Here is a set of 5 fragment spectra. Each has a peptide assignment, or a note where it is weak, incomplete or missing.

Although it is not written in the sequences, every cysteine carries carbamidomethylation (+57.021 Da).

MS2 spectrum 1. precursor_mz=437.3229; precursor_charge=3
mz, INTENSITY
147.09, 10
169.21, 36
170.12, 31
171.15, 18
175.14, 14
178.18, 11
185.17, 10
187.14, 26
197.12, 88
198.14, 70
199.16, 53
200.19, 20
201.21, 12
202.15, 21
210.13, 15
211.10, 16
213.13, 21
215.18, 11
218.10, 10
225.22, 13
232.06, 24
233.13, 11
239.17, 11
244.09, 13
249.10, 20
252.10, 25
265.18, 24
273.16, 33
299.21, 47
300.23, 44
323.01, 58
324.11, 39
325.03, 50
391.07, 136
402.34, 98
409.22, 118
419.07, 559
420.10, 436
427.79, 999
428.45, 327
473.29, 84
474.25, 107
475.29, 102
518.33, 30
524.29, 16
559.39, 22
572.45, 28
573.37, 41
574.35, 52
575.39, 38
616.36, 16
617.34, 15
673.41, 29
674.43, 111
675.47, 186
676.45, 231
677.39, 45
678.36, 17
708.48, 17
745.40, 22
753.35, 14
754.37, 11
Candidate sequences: no peptide assigned
Precursor neutral mass: 1308.947 Da

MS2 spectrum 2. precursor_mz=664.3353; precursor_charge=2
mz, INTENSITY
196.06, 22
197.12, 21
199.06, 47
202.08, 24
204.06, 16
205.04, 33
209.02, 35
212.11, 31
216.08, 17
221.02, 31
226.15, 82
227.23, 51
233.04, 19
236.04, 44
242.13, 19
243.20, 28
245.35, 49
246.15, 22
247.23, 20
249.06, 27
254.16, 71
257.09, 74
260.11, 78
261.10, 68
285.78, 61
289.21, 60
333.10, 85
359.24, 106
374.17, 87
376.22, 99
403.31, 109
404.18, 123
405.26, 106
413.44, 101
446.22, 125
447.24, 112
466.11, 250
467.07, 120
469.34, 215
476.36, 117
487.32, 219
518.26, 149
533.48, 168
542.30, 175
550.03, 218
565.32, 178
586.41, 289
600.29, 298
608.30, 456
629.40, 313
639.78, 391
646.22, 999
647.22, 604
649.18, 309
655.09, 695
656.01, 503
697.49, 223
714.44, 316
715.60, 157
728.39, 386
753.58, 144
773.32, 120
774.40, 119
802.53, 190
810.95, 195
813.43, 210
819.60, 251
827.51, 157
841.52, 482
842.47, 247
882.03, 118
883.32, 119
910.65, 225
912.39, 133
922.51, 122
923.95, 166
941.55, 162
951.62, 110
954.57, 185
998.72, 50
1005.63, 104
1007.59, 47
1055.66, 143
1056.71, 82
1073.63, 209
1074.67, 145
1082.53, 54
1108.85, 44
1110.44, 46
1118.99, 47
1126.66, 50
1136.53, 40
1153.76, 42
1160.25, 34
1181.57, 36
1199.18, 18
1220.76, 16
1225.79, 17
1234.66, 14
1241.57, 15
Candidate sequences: {"NSATILNYFER": 0.90}
PTMs: none | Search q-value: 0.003 | Precursor neutral mass: 1326.656 Da
Peak labels:
728.39 y5
841.52 y6
954.57 y7
1055.66 y8
1126.66 y9
202.08 b2
374.17 b4
487.32 b5
600.29 b6
714.44 b7
697.49 b7-NH3
1007.59 b9-NH3
1136.53 b10-NH3
655.09 parent-H2O^2
715.60 b7 isotope
842.47 y6 isotope
1056.71 y8 isotope

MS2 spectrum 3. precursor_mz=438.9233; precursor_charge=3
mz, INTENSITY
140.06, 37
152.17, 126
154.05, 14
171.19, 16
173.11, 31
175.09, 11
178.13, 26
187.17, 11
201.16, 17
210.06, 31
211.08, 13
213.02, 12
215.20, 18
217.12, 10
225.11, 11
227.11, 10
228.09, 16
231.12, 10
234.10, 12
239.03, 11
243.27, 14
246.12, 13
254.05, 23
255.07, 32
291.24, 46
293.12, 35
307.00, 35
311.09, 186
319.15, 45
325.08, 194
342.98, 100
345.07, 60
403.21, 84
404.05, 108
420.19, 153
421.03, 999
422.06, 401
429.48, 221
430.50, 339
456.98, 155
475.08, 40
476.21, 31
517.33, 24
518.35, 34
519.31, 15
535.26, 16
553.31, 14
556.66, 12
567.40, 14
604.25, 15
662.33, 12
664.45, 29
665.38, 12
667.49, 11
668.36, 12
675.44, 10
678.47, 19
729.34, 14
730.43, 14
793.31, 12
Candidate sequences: no peptide assigned
Precursor neutral mass: 1313.748 Da

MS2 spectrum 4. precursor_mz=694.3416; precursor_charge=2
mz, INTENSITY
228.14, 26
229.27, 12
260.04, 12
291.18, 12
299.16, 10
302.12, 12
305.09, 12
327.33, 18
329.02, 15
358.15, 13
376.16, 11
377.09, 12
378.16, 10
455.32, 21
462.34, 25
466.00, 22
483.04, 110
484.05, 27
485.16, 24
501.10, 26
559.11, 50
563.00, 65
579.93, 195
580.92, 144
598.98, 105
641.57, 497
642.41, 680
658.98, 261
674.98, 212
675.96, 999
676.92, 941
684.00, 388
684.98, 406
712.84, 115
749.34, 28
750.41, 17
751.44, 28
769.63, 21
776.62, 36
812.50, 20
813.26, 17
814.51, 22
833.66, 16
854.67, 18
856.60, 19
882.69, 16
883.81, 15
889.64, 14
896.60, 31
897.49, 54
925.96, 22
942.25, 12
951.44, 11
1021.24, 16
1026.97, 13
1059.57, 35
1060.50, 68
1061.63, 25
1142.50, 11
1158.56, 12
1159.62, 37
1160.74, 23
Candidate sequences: none found
Precursor neutral mass: 1386.669 Da

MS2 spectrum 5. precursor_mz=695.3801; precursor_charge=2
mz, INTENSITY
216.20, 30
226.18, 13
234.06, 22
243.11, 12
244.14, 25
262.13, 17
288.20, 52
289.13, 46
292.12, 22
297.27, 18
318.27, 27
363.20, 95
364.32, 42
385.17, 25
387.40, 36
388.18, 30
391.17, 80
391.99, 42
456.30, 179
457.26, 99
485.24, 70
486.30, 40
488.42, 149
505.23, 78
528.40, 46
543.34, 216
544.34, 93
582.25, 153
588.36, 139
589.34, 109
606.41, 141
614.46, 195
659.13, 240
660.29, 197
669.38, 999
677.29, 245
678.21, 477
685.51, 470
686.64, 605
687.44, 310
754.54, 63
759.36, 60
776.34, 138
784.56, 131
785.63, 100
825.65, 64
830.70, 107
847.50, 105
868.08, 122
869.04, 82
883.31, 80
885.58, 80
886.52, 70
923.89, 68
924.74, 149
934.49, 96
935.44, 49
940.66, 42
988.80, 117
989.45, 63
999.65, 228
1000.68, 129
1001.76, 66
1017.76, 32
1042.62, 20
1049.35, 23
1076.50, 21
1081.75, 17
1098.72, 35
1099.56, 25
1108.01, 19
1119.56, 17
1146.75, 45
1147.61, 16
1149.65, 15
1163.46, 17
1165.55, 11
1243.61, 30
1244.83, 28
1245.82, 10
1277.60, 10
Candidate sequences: unknown
Precursor neutral mass: 1388.746 Da

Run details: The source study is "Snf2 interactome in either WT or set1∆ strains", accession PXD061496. Derived from Saccharomyces cerevisiae. Protease used: trypsin. Data acquired on Orbitrap Fusion. MS2 resolution: low (0.5 m/z tolerance).